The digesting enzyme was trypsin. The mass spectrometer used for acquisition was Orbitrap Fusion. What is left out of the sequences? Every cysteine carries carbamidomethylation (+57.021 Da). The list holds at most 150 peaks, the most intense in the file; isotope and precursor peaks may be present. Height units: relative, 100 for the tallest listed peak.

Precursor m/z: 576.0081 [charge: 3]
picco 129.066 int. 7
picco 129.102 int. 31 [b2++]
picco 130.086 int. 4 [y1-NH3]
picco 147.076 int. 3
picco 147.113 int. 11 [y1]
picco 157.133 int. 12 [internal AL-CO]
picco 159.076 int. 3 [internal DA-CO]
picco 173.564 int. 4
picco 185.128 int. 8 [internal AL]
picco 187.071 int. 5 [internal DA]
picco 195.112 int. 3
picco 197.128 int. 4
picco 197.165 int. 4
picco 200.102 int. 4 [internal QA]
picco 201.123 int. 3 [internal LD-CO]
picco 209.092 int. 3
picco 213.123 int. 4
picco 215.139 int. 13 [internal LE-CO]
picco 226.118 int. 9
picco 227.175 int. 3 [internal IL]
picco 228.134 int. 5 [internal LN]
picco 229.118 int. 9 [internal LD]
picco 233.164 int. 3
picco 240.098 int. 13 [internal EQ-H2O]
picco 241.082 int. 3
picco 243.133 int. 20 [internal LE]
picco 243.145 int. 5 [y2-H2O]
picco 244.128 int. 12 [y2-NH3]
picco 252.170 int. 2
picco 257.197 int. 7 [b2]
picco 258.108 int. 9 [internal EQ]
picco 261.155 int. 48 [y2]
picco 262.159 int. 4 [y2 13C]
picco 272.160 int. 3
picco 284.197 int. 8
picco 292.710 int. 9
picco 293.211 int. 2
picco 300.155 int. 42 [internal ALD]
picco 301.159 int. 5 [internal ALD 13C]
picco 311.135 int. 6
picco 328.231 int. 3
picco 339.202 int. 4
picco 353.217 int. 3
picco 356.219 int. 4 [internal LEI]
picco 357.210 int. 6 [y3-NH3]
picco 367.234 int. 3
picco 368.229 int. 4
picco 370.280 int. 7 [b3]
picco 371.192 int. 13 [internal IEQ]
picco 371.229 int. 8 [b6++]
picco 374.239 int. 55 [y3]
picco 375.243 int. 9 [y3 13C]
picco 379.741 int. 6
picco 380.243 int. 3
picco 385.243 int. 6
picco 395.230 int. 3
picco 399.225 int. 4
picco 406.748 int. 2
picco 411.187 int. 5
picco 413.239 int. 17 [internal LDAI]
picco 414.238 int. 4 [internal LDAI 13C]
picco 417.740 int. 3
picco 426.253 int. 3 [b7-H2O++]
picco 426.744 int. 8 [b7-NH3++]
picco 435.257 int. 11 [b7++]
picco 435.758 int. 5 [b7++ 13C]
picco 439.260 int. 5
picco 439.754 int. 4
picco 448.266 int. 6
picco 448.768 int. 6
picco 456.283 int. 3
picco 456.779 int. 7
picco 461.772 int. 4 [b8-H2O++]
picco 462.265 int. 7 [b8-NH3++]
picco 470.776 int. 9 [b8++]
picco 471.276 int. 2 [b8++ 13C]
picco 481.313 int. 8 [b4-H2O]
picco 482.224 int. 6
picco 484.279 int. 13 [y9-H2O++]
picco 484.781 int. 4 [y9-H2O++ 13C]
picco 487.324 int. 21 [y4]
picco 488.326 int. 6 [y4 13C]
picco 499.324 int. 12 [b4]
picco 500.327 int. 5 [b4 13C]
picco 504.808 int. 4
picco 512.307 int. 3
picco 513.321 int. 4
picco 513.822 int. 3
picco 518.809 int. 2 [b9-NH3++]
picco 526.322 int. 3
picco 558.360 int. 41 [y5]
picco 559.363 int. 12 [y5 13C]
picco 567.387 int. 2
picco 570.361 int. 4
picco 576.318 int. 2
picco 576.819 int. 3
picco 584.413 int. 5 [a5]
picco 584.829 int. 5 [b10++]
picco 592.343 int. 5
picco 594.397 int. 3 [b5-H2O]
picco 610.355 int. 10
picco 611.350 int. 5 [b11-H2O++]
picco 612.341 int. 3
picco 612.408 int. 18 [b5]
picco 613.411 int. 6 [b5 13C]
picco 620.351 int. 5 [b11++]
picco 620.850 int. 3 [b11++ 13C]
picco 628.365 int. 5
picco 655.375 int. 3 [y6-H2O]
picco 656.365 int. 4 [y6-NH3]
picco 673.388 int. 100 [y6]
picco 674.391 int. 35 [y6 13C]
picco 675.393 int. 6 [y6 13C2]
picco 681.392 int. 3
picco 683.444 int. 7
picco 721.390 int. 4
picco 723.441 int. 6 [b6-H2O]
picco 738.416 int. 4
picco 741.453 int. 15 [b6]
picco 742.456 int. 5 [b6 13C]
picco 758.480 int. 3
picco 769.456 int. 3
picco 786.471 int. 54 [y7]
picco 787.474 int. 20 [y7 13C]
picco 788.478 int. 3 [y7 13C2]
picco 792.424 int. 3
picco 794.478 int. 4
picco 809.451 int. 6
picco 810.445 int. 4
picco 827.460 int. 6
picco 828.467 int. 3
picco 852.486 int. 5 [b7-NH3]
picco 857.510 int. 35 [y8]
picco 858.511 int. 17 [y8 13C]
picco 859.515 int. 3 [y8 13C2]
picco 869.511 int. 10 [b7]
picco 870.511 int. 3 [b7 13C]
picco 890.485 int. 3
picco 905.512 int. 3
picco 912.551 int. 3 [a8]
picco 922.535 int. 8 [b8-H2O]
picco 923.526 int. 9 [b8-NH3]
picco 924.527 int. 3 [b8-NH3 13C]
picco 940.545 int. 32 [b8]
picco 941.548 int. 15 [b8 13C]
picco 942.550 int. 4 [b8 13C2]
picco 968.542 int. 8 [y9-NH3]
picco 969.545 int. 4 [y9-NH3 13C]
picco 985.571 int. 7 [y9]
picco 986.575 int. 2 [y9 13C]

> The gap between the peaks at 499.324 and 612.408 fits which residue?
It works out to 113.084, which fits leucine or isoleucine (L/I) (residue mass 113.084).

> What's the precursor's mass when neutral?
In daltons, 1725.002, from (m/z − 1.00728) × 3.

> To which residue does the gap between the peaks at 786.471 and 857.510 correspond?
The interval measures 71.039 and matches alanine (A), residue mass 71.037.

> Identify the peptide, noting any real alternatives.
KKLEIEQALDAILNK, 99%

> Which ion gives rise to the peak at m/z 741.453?
The ion b6 gives the peak at m/z 741.453; it corresponds to the first 6 residues (KKLEIE), charge 1+.

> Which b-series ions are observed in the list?
b2, b3, b4, b5, b6, b7, b8, b10 and b11.

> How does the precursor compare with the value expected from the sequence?
The error is -0.7 ppm relative to the theoretical m/z of 576.0085.